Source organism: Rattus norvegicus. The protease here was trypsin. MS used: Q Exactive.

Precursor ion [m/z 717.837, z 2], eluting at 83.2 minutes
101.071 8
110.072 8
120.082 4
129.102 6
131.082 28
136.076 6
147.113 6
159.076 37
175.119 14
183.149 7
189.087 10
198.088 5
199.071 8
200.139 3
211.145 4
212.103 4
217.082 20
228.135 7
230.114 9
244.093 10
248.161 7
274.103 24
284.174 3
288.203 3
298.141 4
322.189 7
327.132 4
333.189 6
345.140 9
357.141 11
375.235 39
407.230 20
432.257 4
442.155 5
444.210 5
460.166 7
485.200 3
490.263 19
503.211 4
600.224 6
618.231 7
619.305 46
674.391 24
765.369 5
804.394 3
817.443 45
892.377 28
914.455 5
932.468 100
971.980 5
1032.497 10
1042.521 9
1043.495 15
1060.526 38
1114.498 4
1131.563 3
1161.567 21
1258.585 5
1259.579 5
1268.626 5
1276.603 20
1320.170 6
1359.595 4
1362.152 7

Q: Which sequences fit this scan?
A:
- SADTQDVVEDSLR (high)

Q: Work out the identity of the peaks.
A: 175.119 y1; 288.203 y2; 375.235 y3; 490.263 y4; 619.305 y5; 817.443 y7; 932.468 y8; 1060.526 y9; 1161.567 y10; 1276.603 y11; 159.076 b2; 274.103 b3; 503.211 b5; 618.231 b6; 914.455 y8-H2O; 1042.521 y9-H2O; 1043.495 y9-NH3; 1258.585 y11-H2O; 1259.579 y11-NH3; 357.141 b4-H2O; 485.200 b5-H2O; 600.224 b6-H2O; 131.082 a2; 189.087 internal-DT-CO; 199.071 internal-DT-H2O; 212.103 internal-TQ-H2O; 217.082 internal-DT; 230.114 internal-TQ; 244.093 internal-QD; 327.132 internal-DTQ-H2O; 345.140 internal-DTQ; 444.210 internal-TQDV; 460.166 internal-DTQD; 101.071 imm(Q)

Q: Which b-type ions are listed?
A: b2, b3, b5 and b6.

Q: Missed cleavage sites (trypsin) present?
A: No.

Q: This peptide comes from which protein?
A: Thioredoxin-related transmembrane protein 4 (Tmx4, G3V912), residues 314 to 326.

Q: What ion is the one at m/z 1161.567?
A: m/z 1161.567 represents y10, namely the last 10 residues (TQDVVEDSLR), charge 1+.